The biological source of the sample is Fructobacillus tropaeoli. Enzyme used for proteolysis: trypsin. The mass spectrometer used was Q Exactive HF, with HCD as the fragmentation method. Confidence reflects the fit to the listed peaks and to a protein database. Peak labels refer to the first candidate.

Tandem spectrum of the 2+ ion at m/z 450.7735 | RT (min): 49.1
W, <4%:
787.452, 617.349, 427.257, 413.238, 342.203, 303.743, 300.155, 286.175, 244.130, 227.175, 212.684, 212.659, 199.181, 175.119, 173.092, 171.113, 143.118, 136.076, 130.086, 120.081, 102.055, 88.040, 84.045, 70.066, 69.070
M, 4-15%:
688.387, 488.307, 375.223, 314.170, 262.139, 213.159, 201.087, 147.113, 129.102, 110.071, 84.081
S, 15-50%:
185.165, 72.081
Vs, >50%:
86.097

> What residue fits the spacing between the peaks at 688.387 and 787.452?
With a residue mass of 99.068, valine (V) matches the gap of 99.065.

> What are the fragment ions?
147.11 = y1 +K; 262.14 = y2 +D; 375.22 = y3 +L; 488.31 = y4 +I; 617.35 = y5 +E; 688.39 = y6 +A; 787.45 = y7 +V; 213.16 = b2 +IV; 413.24 = b4 +AE; 129.10 = y1-H2O; 130.09 = y1-NH3; 244.13 = y2-H2O; 185.17 = a2; 143.12 = int VA-CO; 171.11 = int VA; 173.09 = int AE-CO; 199.18 = int IL-CO; 201.09 = int AE; 227.18 = int IL; 300.16 = int VAE; 314.17 = int AEI; 342.20 = int ILD; 427.26 = int AEIL; 72.08 = imm V; 84.05 = imm E-H2O; 84.08 = imm K-NH3; 86.10 = imm L/I; 88.04 = imm D; 102.06 = imm E

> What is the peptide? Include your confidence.
IVAEILDK, high

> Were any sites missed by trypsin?
No, none.

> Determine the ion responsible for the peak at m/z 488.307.
The ion observed at m/z 488.307 is y4. It represents the last 4 residues (ILDK), charge 1+.

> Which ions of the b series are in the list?
b2 and b4.